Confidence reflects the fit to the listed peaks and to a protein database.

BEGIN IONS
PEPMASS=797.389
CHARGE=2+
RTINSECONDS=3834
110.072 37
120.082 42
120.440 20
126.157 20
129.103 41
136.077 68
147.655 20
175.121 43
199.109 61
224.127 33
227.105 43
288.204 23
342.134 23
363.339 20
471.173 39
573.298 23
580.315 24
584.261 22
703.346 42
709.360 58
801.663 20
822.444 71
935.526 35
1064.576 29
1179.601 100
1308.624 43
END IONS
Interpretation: TSPEDELIEYELR
Confidence: 99%
PTMs: none | Formula: C69H108N16O27 | Intensity explained: 72% | Protein's organism: Saccharomyces cerevisiae | Stretches of unproven order: T1-S2, Y10-E11
Ion assignments: immonium Y = 136.077, y1 = 175.121, int(PE-CO) = 199.109, int(PE) = 227.105, y2 = 288.204, int(PED) = 342.134, int(PEDE) = 471.173, y4 = 580.315, int(PEDEL) = 584.261, y11(2+) = 703.346, y5 = 709.360, y6 = 822.444, y7 = 935.526, y8 = 1064.576, y9 = 1179.601, y10 = 1308.624

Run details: Species sampled: Saccharomyces cerevisiae. Conditions of this sample: material: mitochondria; genotype: wild type; method: Orbitrap Exploris 480, DDA positive mode. Protein digestion was performed with trypsin. Fragmented using HCD.